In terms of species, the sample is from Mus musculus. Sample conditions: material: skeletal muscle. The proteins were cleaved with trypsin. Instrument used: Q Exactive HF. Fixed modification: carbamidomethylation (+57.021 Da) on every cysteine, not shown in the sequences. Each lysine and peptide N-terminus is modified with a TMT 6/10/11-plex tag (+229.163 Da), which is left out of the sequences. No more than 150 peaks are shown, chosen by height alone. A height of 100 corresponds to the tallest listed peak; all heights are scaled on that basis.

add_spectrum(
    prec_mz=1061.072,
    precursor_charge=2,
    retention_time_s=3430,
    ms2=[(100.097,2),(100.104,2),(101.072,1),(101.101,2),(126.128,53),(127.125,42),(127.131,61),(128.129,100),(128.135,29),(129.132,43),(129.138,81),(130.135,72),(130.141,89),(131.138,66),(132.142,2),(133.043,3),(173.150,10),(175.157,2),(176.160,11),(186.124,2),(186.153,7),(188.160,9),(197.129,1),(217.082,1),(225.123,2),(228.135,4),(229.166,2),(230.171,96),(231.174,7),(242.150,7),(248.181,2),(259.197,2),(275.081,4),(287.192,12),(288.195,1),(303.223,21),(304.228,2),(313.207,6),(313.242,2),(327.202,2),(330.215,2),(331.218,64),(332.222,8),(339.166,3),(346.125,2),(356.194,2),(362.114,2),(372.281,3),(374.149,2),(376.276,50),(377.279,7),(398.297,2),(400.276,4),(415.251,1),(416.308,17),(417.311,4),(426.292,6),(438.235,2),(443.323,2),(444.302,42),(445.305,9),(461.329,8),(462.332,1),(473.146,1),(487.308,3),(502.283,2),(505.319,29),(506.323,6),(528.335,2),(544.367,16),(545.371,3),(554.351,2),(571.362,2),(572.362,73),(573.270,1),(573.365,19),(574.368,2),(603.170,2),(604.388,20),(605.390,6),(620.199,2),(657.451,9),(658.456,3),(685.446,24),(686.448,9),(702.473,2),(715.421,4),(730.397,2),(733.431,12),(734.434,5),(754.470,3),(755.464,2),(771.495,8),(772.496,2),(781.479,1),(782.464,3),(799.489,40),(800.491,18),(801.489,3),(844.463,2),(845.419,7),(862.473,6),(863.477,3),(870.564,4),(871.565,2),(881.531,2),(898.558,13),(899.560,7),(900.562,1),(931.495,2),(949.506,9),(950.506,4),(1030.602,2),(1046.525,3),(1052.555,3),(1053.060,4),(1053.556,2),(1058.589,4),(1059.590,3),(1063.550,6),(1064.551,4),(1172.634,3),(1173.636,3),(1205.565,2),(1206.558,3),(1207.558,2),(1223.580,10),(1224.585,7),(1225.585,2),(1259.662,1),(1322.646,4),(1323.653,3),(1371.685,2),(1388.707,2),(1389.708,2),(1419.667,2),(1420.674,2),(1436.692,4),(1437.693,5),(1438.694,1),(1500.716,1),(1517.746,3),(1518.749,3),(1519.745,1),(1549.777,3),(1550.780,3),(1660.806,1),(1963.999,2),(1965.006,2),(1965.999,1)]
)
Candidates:
* TIQLNVCNSEEVEK (99%)
Modified residues: only the fixed ones
Explained intensity: 91%
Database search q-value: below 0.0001
Protein: D-beta-hydroxybutyrate dehydrogenase, mitochondrial (Bdh1, Q80XN0)
Protein's organism: Mus musculus
Measured neutral mass: 2120.129 Da
Peak labels: 128.129 tag reporter, 230.171 intact tag, 130.141 tag reporter, 129.138 tag reporter, 572.362 b3, 130.135 tag reporter, 131.138 tag reporter, 331.218 b1, 127.131 tag reporter, 126.128 tag reporter, 376.276 y1, 129.132 tag reporter, 127.125 tag reporter, 444.302 b2, 799.489 b5, 128.135 tag reporter, 505.319 y2, 685.446 b4, 303.223 a1, 604.388 y3, 573.365 b3 isotope, 800.491 b5 isotope, 416.308 a2, 544.367 a3, 898.558 b6, 733.431 y4, 1223.580 y8, 686.448 b4 isotope, 949.506 y6, 445.305 b2 isotope, 657.451 a4, 332.222 b1 isotope, 771.495 a5, 231.174 intact tag isotope, 377.279 y1 isotope, 1224.585 y8 isotope, 899.560 b6 isotope, 242.150 int(IQ), 506.323 y2 isotope, 1063.550 y7, 862.473 y5, 426.292 b2-H2O, 605.390 y3 isotope, 734.434 y4 isotope, 1437.693 y10 isotope, 870.564 a6, 950.506 y6 isotope, 1058.589 b7, 1436.692 y10, 417.311 a2 isotope, 1053.060 prec-NH3++ isotope, 1064.551 y7 isotope, 275.081 int(CN), 1322.646 y9, 715.421 y4-H2O, 228.135 int(LN), 1550.780 y11 isotope, 801.489 b5 2nd isotope, 487.308 y2-H2O, 782.464 b5-NH3, 1046.525 y7-NH3, 1323.653 y9 isotope, 545.371 a3 isotope, 133.043 imm(C(cam)), 1517.746 b11, 1052.555 prec-NH3++, 1059.590 b7 isotope, 1172.634 b8, 1173.636 b8 isotope, 658.456 a4 isotope, 1206.558 y8-NH3, 863.477 y5 isotope, 1518.749 b11 isotope, 1549.777 y11, 871.565 a6 isotope, 772.496 a5 isotope, 554.351 b3-H2O, 362.114 int(CNS), 1388.707 b10, 132.142 tag reporter isotope, 374.149 int(NVC), 844.463 y5-H2O, 356.194 int(QLN), 1389.708 b10 isotope, 1053.556 prec-NH3++ 2nd isotope, 304.228 a1 isotope, 931.495 y6-H2O, 574.368 b3 2nd isotope, 1207.558 y8-NH3 isotope, 346.125 int(SEE), 1225.585 y8 2nd isotope, 1205.565 y8-H2O, 1420.674 y10-NH3 isotope, 327.202 int(LNV), 1419.667 y10-NH3, 1371.685 b10-NH3, 881.531 b6-NH3, 1660.806 y12-NH3, 1500.716 b11-NH3, 101.072 imm(Q), 217.082 int(SE), 1438.694 y10 2nd isotope, 781.479 b5-H2O, 1519.745 b11 2nd isotope, 900.562 b6 2nd isotope, 1259.662 b9